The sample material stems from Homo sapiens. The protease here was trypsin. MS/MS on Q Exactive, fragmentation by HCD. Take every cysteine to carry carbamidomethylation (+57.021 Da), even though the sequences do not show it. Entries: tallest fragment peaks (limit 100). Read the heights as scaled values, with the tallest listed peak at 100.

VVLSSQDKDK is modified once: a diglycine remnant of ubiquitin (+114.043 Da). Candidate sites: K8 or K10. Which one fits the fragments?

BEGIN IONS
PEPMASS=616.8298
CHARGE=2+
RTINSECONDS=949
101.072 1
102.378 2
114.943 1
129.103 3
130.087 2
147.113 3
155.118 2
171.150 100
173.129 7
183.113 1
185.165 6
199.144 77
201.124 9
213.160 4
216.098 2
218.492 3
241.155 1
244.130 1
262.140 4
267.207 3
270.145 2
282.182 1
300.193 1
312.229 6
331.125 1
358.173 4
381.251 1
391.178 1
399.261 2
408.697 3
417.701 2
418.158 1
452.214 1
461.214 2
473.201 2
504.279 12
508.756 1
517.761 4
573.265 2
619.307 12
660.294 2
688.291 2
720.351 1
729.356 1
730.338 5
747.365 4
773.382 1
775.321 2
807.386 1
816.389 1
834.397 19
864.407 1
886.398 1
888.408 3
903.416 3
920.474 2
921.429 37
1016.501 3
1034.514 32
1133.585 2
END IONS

y1 at 147.113 and y2 at 262.140 can be matched with the modification on K8, but not with it on K10. The modification is located at K8, i.e. VVLSSQDK[GG]DK.

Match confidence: firm
Interpreted peaks: 101.072 = imm Q, 129.103 = y1-18, 130.087 = y1-17, 147.113 = y1, 171.150 = a2, 173.129 = LS-28 internal, 183.113 = LS-18 internal, 185.165 = VL-28 internal, 199.144 = b2, 201.124 = LS internal, 213.160 = VL internal, 216.098 = SQ internal, 244.130 = y2-18, 262.140 = y2, 282.182 = VLS-18 internal, 300.193 = VLS internal, 312.229 = b3, 331.125 = SQD internal, 358.173 = DK[GG] internal, 381.251 = b4-18, 399.261 = b4, 408.697 = y6-18^2, 417.701 = y6^2, 418.158 = SSQD internal, 452.214 = y7-18^2, 461.214 = y7^2, 473.201 = DK[GG]D internal, 504.279 = y3, 508.756 = y8-18^2, 517.761 = y8^2, 573.265 = SQDK[GG] internal, 619.307 = y4, 729.356 = y5-18, 730.338 = y5-17, 747.365 = y5, 816.389 = y6-18, 834.397 = y6, 903.416 = y7-18, 921.429 = y7, 1016.501 = y8-18, 1034.514 = y8, 1133.585 = y9